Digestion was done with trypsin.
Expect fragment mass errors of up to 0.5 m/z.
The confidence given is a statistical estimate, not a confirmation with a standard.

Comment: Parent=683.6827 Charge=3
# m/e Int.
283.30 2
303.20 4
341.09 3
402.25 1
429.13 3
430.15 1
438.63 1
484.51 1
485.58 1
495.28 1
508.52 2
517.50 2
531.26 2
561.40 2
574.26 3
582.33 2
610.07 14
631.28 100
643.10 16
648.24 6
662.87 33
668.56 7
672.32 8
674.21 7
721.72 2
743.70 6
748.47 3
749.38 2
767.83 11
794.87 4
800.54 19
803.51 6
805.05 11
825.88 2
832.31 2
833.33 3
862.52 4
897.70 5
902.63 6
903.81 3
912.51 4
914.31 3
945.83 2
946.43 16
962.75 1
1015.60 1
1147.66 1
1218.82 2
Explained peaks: {"y2 +KR": 303.20, "y6": 803.51, "y7 +V": 902.63, "y12^2": 748.47, "y13^2 +L": 805.05, "y15^2 +GK": 897.70, "y16^2 +P": 946.43, "b11": 1147.66, "b15-18^2": 800.54, "y10^2 or y16^3": 631.28, "y7 iso1": 903.81}
Plausible peptides:
1. SAPGKLSM[+15.9949]DMLVLEEEKR, toss-up, 60%
2. SAPGKLSMDM[+15.9949]LVLEEEKR, toss-up, 40%
Same sequence; the site is what is uncertain.